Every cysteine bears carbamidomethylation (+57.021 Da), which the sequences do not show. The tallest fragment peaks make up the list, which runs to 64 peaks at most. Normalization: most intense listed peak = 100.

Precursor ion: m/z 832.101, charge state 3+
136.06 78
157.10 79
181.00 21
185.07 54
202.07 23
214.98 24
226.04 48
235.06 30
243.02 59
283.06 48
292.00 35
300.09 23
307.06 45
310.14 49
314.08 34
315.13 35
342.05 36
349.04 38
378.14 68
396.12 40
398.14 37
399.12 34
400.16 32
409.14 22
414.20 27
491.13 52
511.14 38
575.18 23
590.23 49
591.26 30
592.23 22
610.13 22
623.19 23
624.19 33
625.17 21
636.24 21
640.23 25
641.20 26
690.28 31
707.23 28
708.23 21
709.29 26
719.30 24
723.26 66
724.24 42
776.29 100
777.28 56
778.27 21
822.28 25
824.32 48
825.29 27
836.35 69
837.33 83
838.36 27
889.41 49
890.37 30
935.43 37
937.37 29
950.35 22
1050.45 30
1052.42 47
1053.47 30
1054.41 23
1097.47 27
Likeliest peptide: AIEIDPNAILTYQYLGEVLACK, probability 0.99
Modifications: only the fixed ones
Formula: C113H180N26O35S
Calculated mass: 2493.2825 Da
Explained intensity: 45%
Cleavages seen: 13 of 21
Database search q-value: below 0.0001
From protein: TPR repeat (Tery_1499, Q115N9)
Taxon: Trichodesmium erythraeum
Measured neutral mass: 2493.281 Da
Peak labels:
mz,ion
307.06,y2
378.14,y3
491.13,y4
590.23,y5
719.30,y6
776.29,y7
889.41,y8
1052.42,y9
723.26,y12 2+
836.35,y14 2+
185.07,b2
314.08,b3
824.32,b8
937.37,b9
1050.45,b10
409.14,b4-H2O
157.10,a2
136.06,Y immonium
777.28,y7 M+1
825.29,b8 M+1
890.37,y8 M+1
1053.47,y9 M+1

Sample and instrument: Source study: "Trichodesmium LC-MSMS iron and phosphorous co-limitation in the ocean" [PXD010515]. The origin of the sample is Trichodesmium erythraeum IMS101. Proteins extracted, embedded in polyacrylamide tube gel, reduced, alkylated, trypsin digested, peptides extracted; label-free LC-MS/MS on Orbitrap Fusion. The sample: strain: IMS101. Enzyme used for proteolysis: trypsin. Measured on Orbitrap Fusion. MS2 resolution: low (0.5 m/z tolerance).